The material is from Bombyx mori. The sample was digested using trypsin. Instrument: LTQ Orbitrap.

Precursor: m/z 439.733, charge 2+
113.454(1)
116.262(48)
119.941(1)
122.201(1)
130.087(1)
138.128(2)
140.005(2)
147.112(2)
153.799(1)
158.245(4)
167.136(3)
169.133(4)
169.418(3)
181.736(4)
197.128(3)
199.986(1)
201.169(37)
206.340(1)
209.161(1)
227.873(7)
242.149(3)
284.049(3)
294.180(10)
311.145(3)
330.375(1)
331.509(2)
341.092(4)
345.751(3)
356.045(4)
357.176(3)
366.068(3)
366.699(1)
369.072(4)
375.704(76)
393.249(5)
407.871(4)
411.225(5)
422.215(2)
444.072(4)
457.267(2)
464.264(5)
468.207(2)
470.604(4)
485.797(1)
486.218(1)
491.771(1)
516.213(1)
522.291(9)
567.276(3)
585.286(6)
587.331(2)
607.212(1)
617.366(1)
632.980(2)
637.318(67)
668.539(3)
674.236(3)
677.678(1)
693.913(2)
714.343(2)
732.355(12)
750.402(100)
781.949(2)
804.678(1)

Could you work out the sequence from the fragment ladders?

For precursor m/z 439.733 and charge 2+: neutral mass 877.451 Da.

y series, C-terminal end first, starting from the mass of water plus a proton (19.018):
y1 147.112: +128.094 = K
y2 294.180: +147.068 = F
y3 393.249: +99.069 = V
y4 522.291: +129.042 = E
y5 637.318: +115.027 = D
y6 750.402: +113.084 = L/I
From the last y ion up to MH+: 128.06 = a mass that would fit Q, or A + G

Beginning at a proton (1.007), read the b ions from the N-terminus:
b ion 242.149: +241.142 = a mass that would fit L/I + Q
b ion 357.176: +115.027 = D
b ion 486.218: +129.042 = E
b ion 585.286: +99.068 = V
b ion 732.355: +147.069 = F
Gap between the last b ion and the whole peptide (MH+, less water): 128.09 = K

These steps get as far as [128.06]LDEVFK, leaving the gaps open. Mass does not tell L from I, so L stands for either.

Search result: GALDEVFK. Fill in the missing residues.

- GA: calculated 128.059, observed 128.06
The peptide's calculated mass is 877.455 Da.

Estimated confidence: very strong, 99%
Annotation:
mz,ion
750.402,y6+
375.704,y6++
637.318,y5+
732.355,b7+
294.180,y2+
522.291,y4+
585.286,b6+
411.225,y7++
393.249,y3+
357.176,b4+
567.276,b6-H2O+
242.149,b3+
147.112,y1+
468.207,b5-H2O+
714.343,b7-H2O+
486.218,b5+
366.699,y6-H2O++
130.087,y1-NH3+